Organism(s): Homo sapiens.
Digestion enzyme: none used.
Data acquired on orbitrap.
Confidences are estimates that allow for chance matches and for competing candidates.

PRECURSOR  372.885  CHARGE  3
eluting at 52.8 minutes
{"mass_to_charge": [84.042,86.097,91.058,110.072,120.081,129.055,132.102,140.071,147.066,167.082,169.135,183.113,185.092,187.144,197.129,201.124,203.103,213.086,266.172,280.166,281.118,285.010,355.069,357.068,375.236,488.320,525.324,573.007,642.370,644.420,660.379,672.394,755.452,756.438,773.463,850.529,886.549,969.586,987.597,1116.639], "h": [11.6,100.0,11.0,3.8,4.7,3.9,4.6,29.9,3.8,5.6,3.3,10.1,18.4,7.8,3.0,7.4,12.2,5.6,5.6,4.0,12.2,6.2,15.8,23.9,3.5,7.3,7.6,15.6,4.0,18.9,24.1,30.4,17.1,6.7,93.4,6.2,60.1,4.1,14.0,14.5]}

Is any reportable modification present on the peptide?
No.

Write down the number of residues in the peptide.
9 residues in total.

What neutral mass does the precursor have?
Multiplying (m/z − 1.00728) by 3 gives a neutral mass of 1115.633 Da.

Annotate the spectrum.
132.10 y1
375.24 y3
488.32 y4
644.42 y5
773.46 y6
886.55 y7
987.60 y8
201.12 y2-H2O
755.45 y6-H2O
756.44 y6-NH3
969.59 y8-H2O
213.09 b2-H2O
203.10 a2
1116.64 precursor
86.10 L/I immonium

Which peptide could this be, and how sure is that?
ETIERLRSL
Probability correct: 0.99